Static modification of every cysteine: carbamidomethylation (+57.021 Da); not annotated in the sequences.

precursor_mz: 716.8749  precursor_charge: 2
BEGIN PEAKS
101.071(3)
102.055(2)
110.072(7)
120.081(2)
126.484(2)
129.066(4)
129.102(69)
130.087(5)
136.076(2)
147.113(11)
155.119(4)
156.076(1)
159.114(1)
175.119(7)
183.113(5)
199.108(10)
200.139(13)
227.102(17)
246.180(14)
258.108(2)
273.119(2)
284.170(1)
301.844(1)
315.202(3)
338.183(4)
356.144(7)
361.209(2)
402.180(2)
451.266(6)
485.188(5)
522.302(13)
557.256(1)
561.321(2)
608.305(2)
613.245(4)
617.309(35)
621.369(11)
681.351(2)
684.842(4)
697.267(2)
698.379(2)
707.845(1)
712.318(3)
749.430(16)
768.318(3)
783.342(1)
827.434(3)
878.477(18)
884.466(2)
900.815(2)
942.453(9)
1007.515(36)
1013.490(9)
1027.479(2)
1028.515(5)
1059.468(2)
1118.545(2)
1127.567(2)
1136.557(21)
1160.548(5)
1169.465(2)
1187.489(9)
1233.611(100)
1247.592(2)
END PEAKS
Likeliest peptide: AKPEEEQVALYR
Est. probability: 99%
Could also be: -
Chemical formula: C63H101N17O21; Calculated mass: 1431.7358 Da; Matched intensity: 63%; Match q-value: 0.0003; Species: Sordaria macrospora; Measured neutral mass: 1431.735 Da; Order not shown by the fragments: none
Labelled peaks: y1 (175.119); y2 (338.183); y3 (451.266); y4 (522.302); y5 (621.369); y6 (749.430); y7 (878.477); y8 (1007.515); y9 (1136.557); y10 (1233.611); y10²⁺ (617.309); y11²⁺ (681.351); b2 (200.139); y9-H2O (1118.545); y10-H2O²⁺ (608.305); b2-NH3 (183.113); int(PE-CO) (199.108); int(PE) (227.102); int(EQ) (258.108); int(PEE) (356.144); int(PEEE) (485.188); int(PEEEQ) (613.245); int(PEEEQV) (712.318); immonium Q (101.071); immonium E (102.055); immonium Y (136.076)

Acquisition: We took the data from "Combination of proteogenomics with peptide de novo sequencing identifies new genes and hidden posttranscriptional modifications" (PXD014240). In terms of species, the sample is from Sordaria macrospora. Sample details: strain: R19027 (wild type); genotype: wild type; genome: PRJNA391581; material: mycelium; time: 7 days; medium: BMM liquid medium; method: trypsin digestion, pH 8. The peptides come from proteins digested with trypsin.